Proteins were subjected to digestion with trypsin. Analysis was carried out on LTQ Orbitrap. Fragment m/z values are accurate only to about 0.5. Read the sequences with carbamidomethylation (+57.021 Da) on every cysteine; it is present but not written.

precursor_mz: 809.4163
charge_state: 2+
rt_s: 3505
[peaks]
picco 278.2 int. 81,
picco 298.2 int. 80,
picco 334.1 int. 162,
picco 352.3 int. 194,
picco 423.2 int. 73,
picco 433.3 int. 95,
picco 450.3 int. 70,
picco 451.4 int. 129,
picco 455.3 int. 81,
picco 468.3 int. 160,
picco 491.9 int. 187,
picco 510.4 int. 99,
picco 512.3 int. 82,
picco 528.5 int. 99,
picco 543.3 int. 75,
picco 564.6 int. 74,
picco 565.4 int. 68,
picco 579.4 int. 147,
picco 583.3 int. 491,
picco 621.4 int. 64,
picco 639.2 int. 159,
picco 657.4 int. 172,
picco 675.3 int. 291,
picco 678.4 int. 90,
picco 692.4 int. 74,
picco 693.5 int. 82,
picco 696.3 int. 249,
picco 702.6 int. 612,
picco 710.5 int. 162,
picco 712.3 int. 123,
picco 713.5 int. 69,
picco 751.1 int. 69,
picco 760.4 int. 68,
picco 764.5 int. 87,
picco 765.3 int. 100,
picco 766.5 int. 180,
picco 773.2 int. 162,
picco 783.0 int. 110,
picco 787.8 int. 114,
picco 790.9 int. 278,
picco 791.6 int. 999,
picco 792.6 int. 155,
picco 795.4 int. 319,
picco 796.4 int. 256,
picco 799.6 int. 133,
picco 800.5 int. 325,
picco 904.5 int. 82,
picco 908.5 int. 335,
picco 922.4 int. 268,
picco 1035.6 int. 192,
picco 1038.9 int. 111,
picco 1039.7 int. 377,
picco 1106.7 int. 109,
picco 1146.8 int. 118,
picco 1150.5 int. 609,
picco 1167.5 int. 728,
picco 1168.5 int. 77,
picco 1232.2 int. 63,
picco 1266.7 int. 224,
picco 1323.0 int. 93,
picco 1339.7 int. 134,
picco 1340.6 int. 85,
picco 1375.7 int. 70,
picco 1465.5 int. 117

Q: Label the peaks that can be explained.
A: {"y4": 468.3, "y5 +D": 583.3, "y6 +L": 696.3, "y7 +V": 795.4, "y8 +I": 908.5, "y9 +M": 1039.7, "y10 +Q": 1167.5, "y11 +V": 1266.7, "y12++ +H": 702.6, "y13++ +D": 760.4, "b4": 451.4, "b5 +Q": 579.4, "b8 +MIV": 922.4, "b9 +L": 1035.6, "b10 +D": 1150.5, "y4-H2O": 450.3, "y6-H2O": 678.4, "y13-H2O++": 751.1, "b3-H2O": 334.1, "b4-H2O": 433.3, "b6-H2O": 692.4, "b8-H2O": 904.5, "a4": 423.2, "prec-H2O++": 800.5, "y10 isotope": 1168.5}

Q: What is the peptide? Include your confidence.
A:
- VDHVQMIVLDEADK[Label:13C(6)] - 99%

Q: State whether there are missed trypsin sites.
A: No, none.

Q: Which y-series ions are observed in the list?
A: y4, y5, y6, y7, y8, y9, y10, y11, y12 and y13.

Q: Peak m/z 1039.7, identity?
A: The peak at m/z 1039.7 comes from y9, that is, the last 9 residues (MIVLDEADK), charge 1+.

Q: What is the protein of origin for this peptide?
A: Probable ATP-dependent RNA helicase DDX6 (Ddx6, P54823), residues 237 to 250.